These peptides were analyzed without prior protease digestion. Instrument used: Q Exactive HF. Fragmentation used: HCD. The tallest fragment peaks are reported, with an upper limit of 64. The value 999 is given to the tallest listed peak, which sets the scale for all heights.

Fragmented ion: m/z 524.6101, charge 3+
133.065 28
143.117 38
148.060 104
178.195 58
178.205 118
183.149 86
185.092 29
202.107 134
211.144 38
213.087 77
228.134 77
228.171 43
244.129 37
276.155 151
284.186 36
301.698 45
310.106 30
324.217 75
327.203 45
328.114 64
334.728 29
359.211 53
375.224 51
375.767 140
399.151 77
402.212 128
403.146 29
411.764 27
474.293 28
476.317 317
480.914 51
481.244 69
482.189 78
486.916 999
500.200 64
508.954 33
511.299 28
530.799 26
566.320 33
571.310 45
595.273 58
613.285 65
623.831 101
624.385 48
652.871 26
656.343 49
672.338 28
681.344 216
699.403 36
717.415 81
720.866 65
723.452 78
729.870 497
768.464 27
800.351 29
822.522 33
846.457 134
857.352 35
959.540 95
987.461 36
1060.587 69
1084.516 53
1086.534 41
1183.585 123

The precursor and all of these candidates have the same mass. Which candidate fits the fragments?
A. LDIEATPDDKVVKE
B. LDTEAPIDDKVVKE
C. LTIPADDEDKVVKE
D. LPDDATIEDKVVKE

Answer D: LPDDATIEDKVVKE. Number of matched b and y ions: 8 for A, 8 for B, 10 for C and 17 for D.

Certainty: firm, 99%
Annotation:
y1 148.060
y2 276.155
y3 375.224
y4 474.293
y5^2+ 301.698
y6 717.415
y6^2+ 359.211
y7 846.457
y8 959.540
y9 1060.587
y9^2+ 530.799
y10^2+ 566.320
y11^2+ 623.831
y12^2+ 681.344
y13^2+ 729.870
y13^3+ 486.916
b2 211.144
b6 613.285
y6-H2O 699.403
y12-H2O^2+ 672.338
y13-H2O^2+ 720.866
b6-H2O 595.273
a2 183.149
int(PDD) 328.114
int(PDDA) 399.151
int(DDAT) 403.146
int(PDDAT) 500.200